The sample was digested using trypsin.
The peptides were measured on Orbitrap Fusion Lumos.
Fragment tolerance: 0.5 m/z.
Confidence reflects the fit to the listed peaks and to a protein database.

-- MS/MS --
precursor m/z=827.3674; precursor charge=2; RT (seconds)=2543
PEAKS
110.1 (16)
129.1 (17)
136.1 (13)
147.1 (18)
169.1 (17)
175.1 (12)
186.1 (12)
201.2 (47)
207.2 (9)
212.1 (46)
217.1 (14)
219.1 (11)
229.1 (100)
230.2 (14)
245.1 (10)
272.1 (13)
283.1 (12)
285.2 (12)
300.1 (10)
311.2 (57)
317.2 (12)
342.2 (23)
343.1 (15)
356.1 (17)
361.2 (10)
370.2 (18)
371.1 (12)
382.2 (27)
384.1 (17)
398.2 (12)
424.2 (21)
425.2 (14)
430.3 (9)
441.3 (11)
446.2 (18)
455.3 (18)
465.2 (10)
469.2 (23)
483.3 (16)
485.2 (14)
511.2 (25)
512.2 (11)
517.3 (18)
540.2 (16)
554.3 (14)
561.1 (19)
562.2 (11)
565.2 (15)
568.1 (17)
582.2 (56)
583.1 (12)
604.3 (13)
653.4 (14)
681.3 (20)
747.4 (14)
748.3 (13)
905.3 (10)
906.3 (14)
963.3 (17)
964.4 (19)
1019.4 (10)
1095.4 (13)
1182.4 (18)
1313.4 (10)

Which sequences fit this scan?
1. VEIMSMSEGEHGGYK (near certain)

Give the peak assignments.
147.1 (y1+), 424.2 (y4+), 561.1 (y5+), 747.4 (y7+), 963.3 (y9+), 229.1 (b2+), 342.2 (b3+), 964.4 (b9+), 129.1 (y1-H2O+), 582.2 (y11-H2O++), 455.3 (b4-H2O+), 201.2 (a2+), 110.1 (imm. H), 136.1 (imm. Y)

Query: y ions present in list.
y1, y4, y5, y7 and y9.